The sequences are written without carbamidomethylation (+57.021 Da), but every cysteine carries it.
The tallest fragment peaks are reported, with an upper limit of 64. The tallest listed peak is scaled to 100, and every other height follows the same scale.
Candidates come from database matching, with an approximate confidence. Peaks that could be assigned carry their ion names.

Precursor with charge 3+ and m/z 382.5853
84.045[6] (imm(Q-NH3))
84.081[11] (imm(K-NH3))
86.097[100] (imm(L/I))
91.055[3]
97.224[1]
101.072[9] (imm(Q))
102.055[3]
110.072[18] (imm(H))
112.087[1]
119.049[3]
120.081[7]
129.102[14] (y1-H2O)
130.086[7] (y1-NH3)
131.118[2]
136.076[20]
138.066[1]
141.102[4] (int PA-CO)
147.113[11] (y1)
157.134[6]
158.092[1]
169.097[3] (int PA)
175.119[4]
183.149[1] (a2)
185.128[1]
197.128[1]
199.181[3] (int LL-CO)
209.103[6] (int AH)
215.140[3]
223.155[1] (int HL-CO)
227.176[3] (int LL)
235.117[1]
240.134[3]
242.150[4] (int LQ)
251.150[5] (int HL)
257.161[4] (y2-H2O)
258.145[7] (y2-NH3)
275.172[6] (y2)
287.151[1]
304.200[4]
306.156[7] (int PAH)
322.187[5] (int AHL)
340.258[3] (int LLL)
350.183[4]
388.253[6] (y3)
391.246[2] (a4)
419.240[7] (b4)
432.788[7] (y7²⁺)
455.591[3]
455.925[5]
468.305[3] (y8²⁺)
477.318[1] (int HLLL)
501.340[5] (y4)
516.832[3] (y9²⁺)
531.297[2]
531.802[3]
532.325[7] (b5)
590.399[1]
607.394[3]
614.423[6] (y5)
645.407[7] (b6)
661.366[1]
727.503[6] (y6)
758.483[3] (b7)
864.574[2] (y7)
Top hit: LPAHLLLLQK
Posterior probability: 99%
Alternatives: n/a
Elemental formula: C55H96N14O12 | Calculated monoisotopic mass: 1144.7332 Da | Cleavages seen: 9 of 9 | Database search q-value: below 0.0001 | Neutral mass: 1144.734 Da | Residues whose order the peaks leave open: none

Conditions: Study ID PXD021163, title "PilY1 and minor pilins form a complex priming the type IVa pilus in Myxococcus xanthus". The sample comes from Myxococcus xanthus DK 1622. The sample: strain: DK1622 derivative. Proteins were subjected to digestion with trypsin. Data acquired on Q Exactive.